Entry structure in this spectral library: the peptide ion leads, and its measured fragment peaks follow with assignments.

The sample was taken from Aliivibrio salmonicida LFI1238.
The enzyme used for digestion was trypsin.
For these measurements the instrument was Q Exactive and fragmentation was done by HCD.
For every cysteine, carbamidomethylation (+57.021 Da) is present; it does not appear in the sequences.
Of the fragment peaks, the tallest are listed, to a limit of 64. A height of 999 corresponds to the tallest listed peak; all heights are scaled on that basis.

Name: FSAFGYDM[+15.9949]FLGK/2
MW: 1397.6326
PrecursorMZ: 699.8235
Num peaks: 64
101.071 89
102.055 71
103.055 41
104.053 36 imm. M
110.072 144
120.081 999 imm. F
127.087 41
129.066 32
129.102 270 y1-H2O
130.065 51
130.086 68 y1-NH3
136.076 355 imm. Y
141.102 30
143.118 45 internal LG-CO
147.113 92 y1
157.133 46
159.076 33 internal SA
159.092 85
162.091 57
169.134 44
171.113 38 internal LG
173.128 69
175.119 112
183.076 31
183.149 82
185.128 38
186.124 43 y2-H2O
187.108 29 y2-NH3
187.144 57
191.118 87 internal AF-CO
197.128 52
199.180 57
200.103 53
200.139 32
201.123 48
204.134 182 y2
207.113 134 a2
211.144 45
213.087 30
215.139 59
216.098 35
217.097 301 b2-H2O
219.113 38 internal AF
229.118 28
233.165 29
235.108 83 b2
267.149 38
283.140 31
288.134 173 b3-H2O
295.143 28
306.144 39 b3
317.218 38 y3
319.161 30
326.171 31
327.130 35
348.698 30
464.286 28 y4
543.325 50
616.364 27
755.403 31
869.447 46
882.434 58 y8-CH4SO
946.433 53 y8
987.547 44
Confidence: very high

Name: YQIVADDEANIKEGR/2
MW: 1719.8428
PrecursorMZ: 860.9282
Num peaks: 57
119.049 12
129.102 60
136.076 408 imm. Y
147.044 14
147.113 14
175.119 36 y1
181.061 19
181.097 254
185.165 53 internal IV-CO
202.086 13
213.160 43 internal IV
214.155 21 internal QI-CO
228.134 11 internal NI
232.140 116 y2
242.150 21 internal QI
258.076 20
264.134 30 a2
275.102 140 b2-NH3
292.129 999 b2
324.192 19
341.218 19 internal QIV
342.181 13
360.191 14
361.182 67 y3
363.166 26
370.176 10
388.187 12 b3-NH3
405.213 263 b3
431.140 11 internal ADDE
462.234 11
476.249 11
476.286 20 a4
489.278 79 y4
504.281 30 b4
516.259 12 y9^2
573.773 11 y10^2
602.362 29 y5
609.291 33 y11^2
624.850 11
658.824 38 y12^2
699.378 12 y6-NH3
715.367 45 y13^2
716.413 35
717.407 14
770.884 15 y14-NH3^2
787.441 68 y7
899.461 12 y8-NH3
916.484 111 y8
1031.512 105 y9
1129.516 19 y10-NH3
1146.539 165 y10
1199.561 17 y11-H2O
1200.558 20 y11-NH3
1217.576 311 y11
1299.624 12 y12-NH3
1316.644 232 y12
1429.728 113 y13
Confidence: very high

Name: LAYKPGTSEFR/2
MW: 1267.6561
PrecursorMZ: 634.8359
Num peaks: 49
88.151 14
88.154 31
88.265 13
101.071 11
101.108 11 imm. K
110.072 57
120.081 22 imm. F
129.102 999
130.099 10
136.076 470 imm. Y
147.113 24
155.082 14 internal PG
157.134 88 a2
158.092 13 y1-NH3
175.119 50 y1
183.113 32
185.128 134 b2
200.139 31
207.113 15
211.108 22
223.155 34
226.155 11 internal KP
228.134 118
244.165 43
247.144 32
251.151 20
256.129 13 internal PGT
275.139 27
292.165 274 internal YK
303.170 32
322.187 121 y2
341.218 129
348.192 38 b3
363.202 14 internal AYK
373.187 12
397.195 41 y7^2
461.243 62 y8^2
538.262 15 y4
542.775 12 y9^2
578.292 12 y10^2
639.311 12 y5
684.368 14
696.331 41 y6
775.370 21 y7-H2O
776.359 27 y7-NH3
793.383 744 y7
921.479 31 y8
927.453 19
1084.539 26 y9
Confidence: very high